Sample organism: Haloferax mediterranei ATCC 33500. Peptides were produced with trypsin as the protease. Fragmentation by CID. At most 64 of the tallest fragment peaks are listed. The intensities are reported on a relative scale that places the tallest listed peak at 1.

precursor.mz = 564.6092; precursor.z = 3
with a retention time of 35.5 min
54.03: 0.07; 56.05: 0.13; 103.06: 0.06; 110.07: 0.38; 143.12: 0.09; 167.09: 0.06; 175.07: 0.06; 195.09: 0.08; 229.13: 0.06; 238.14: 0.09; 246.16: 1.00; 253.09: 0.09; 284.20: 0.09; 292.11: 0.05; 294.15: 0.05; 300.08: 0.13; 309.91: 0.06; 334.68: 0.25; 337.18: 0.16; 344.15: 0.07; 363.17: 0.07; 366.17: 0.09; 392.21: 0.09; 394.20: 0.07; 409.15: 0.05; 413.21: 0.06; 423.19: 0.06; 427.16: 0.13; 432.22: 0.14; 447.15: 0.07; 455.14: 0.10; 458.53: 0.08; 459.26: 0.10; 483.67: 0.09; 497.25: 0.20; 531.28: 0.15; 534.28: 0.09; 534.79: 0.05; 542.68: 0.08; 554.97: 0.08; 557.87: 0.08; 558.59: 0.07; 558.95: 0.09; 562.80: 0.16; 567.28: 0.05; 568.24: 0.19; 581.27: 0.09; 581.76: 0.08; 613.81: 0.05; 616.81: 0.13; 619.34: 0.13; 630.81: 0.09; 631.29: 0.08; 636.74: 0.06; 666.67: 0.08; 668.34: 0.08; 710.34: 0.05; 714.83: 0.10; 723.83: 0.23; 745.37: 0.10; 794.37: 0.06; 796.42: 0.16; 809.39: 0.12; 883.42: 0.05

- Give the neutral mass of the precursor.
  It is 1690.806 Da, since (m/z − 1.00728) × 3 gives that value.

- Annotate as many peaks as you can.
  y2 246.16; H immonium 110.07; y6(2+) 334.68; b15(2+) 723.83; y15(3+) 497.25; b5 568.24; y12(2+) 562.80; y8 796.42; y5 531.28; y4 432.22; y13(2+) 619.34; a4 427.16; b3-H2O 300.08; b8 809.39; b4 455.14; b15-H2O(2+) 714.83; y15(2+) 745.37; y11(2+) 534.28; b13(2+) 630.81; IGI internal 284.20; b12(2+) 581.27; DH internal 253.09; y6 668.34; prec-H2O(3+) 558.59; y2-NH3 229.13; a2 175.07; y16-NH3(2+) 794.37; GHV internal 294.15

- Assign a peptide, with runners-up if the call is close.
  1) SDDHIGIASAGHVADAR 99%